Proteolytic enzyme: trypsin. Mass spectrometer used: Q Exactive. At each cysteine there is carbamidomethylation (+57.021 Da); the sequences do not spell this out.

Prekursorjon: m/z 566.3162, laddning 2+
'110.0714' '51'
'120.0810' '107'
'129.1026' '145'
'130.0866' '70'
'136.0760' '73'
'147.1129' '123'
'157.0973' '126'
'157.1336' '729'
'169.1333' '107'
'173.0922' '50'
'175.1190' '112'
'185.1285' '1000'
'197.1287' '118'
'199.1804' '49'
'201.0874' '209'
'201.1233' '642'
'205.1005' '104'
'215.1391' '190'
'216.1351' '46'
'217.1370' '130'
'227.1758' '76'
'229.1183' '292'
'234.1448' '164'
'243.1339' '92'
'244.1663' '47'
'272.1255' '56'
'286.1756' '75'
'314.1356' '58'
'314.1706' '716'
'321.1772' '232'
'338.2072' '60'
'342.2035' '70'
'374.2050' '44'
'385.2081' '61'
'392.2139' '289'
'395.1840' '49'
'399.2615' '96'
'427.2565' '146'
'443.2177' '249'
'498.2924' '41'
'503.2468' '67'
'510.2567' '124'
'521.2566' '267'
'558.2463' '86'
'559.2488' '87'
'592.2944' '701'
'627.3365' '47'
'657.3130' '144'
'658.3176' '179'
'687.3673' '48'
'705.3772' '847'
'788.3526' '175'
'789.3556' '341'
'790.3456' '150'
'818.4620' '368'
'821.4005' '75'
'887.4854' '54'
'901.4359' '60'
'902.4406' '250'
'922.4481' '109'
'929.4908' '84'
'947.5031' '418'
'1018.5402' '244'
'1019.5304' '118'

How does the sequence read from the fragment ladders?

Precursor (2+) at m/z 566.3162: neutral mass 1130.618 Da.

y series (read from the C-terminus; start 19.018, water plus a proton):
y1 147.1129: +128.0951 = K
y2 234.1448: +87.0319 = S
y3 321.1772: +87.0324 = S
y4 392.2139: +71.0367 = A
y5 521.2566: +129.0427 = E
y6 592.2944: +71.0378 = A
y7 705.3772: +113.0828 = L/I
y8 818.4620: +113.0848 = L/I
y9 947.5031: +129.0411 = E
y10 1018.5402: +71.0371 = A
From the final y ion to the whole peptide (MH+): 113.08 = L/I

b series, N-terminal end first, starting from the mass of a proton (1.007):
b2 185.1285: +184.1212 = a gap that could be A + L/I
b3 314.1706: +129.0421 = E
b4 427.2565: +113.0859 = L/I

Sequence matched: LAEILAEASSK (theoretical mass 1130.618 Da). Caveat: nothing in these steps tells L from I.

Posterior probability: 0.99
Assigned peaks: {"y1-18": 129.10, "y1-17": 130.09, "y1": 147.11, "a2": 157.13, "int. AE-28": 173.09, "b2": 185.13, "int. IL-28": 199.18, "int. AE": 201.09, "int. EI-28": 215.14, "y2-18": 216.14, "int. IL": 227.18, "y2": 234.14, "int. EI": 243.13, "int. AEA": 272.13, "a3": 286.18, "b3": 314.17, "y3": 321.18, "y4-18": 374.21, "int. LAEA": 385.21, "y4": 392.21, "a4": 399.26, "b4": 427.26, "y5-18": 503.25, "y5": 521.26, "y6": 592.29, "y7-18": 687.37, "y7": 705.38, "y8": 818.46, "y9-18": 929.49, "y9": 947.50, "y10": 1018.54}